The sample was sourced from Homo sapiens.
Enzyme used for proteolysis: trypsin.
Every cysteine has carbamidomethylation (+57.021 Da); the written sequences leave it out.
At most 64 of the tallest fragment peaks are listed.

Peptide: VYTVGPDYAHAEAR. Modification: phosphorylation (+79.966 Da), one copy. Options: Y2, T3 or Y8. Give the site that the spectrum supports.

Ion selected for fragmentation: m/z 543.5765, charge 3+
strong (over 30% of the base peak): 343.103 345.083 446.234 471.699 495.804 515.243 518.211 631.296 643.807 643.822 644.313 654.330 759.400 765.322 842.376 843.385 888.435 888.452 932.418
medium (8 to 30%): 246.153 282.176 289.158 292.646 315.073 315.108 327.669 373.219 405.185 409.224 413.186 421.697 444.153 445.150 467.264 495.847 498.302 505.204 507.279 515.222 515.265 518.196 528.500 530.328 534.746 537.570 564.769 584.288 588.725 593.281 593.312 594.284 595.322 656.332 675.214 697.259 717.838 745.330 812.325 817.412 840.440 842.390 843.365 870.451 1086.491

Ion evidence (b2 at 343.103 and y12^2 at 643.807) fits Y2, not T3. b2 at 343.103, y9^2 at 515.243 and y8 at 932.418: consistent with Y2, not with Y8. The site is Y2, that is, VY(+79.97)TVGPDYAHAEAR.

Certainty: high, 99%
Matched peaks: b2 at 343.10, y6 at 654.33, y9^2 at 515.24, y8 at 932.42, y4 at 446.23, y13^2 at 765.32, y12^2 at 643.81, b3 at 444.15, y10 at 1086.49, y10-18^2 at 534.75, p-18^3 at 537.57, y2 at 246.15, y6^2 at 327.67, a2 at 315.11, b7 at 812.33, y11^2 at 593.28, y11-18^2 at 584.29